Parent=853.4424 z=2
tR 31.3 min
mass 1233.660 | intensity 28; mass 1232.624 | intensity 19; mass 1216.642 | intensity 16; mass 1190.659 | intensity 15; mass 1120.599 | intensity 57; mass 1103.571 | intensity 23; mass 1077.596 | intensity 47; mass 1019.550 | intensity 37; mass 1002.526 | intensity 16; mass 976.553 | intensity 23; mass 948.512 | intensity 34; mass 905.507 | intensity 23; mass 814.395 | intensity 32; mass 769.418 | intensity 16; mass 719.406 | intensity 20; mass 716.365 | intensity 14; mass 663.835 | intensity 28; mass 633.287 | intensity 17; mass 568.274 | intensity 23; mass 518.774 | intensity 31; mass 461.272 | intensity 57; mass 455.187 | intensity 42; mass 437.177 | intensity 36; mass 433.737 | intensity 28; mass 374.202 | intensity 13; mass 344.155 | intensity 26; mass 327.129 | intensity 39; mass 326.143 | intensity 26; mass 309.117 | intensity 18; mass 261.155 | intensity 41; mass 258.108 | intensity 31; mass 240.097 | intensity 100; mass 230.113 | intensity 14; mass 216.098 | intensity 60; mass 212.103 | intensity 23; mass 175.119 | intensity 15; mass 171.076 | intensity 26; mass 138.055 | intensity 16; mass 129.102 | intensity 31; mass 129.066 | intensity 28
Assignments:
261.155 y2
461.272 y4
948.512 y8
1019.550 y9
1120.599 y10
258.108 b2
129.102 y1-H2O
1002.526 y9-NH3
1103.571 y10-NH3
1216.642 y11-NH3
716.365 y13-NH3++
240.097 b2-H2O
327.129 b3-H2O
455.187 b4-H2O
568.274 b5-H2O
230.113 a2
216.098 internal QS
326.143 internal QSQ-H2O
344.155 internal QSQ
Putative IDs:
  EQSQLTATQ[+0.9840]TRTVNK [moderate]
  EQSQLTATQTRTVN[+0.9840]K [very weak]
  EQSQLTATQTR[+0.9840]TVNK [very weak]
From protein: Pre-mRNA-processing-splicing factor 8 (PRPF8, Q6P2Q9)
Protein positions: 2035-2049
Taxon: Homo sapiens

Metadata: Species sampled: Homo sapiens. Recorded for this sample: material: colon mucosa biopsy; clinical group: rheumatoid arthritis, gastrointestinal healthy; method: label-free LC-MS/MS, Q Exactive Plus, positive DDA. Proteolytic enzyme: trypsin. Method used for fragmentation: HCD.